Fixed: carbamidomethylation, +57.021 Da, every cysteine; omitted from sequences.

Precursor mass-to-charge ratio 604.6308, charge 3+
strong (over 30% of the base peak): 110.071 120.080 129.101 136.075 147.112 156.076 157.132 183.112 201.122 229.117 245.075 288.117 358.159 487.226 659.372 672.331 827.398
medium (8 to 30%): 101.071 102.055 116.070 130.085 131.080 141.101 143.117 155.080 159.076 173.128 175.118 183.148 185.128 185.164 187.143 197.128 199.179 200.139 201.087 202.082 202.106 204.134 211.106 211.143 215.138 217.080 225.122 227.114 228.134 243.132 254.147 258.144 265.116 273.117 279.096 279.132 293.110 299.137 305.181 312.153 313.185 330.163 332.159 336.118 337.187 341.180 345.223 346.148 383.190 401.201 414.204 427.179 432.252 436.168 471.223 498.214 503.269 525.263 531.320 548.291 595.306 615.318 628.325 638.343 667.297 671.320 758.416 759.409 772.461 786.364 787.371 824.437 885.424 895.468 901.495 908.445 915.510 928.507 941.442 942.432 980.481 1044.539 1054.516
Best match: IDELSAELNPDKPYAH
Conf.: 99%
PTMs: none
Molecular formula: C80H122N20O28
Theoretical neutral mass: 1810.8737 Da
Mass error: -1.7 ppm
Share of listed intensity explained: 39%
Cleavages seen: 10 of 15
Taxon: Dictyostelium discoideum
Neutral mass: 1810.871 Da
Cleavage: one end was not made by the enzyme
Order not fixed by the main ion series: I1-D2, S5-E7, P10-D11, P13-Y14
Explained peaks: y1 156.076, y2 227.114, y4 487.226, y5 615.318, y7 827.398, y7²⁺ 414.204, y8 941.442, y8²⁺ 471.223, y9 1054.516, y12²⁺ 671.320, b2 229.117, b3 358.159, b2-H2O 211.106, a2 201.122, a3 330.163, internal SAE 288.117, internal PYA 332.159, internal PDK 341.180, internal ELSA 401.201, internal PDKPYA 672.331, imm(E) 102.055, imm(H) 110.071, imm(Y) 136.075

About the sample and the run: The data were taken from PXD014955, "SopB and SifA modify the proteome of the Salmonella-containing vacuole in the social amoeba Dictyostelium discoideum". Species listed for the study: Dictyostelium discoideum and Salmonella enterica subsp. enterica serovar Typhimurium str. 14028S. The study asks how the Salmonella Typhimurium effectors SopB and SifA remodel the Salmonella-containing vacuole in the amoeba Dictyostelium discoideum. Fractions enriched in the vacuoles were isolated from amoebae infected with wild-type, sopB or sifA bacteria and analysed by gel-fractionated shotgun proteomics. Recorded for this sample: fraction: gel slice 6. The digesting enzyme was trypsin. Spectra from Q Exactive, fragmentation method HCD.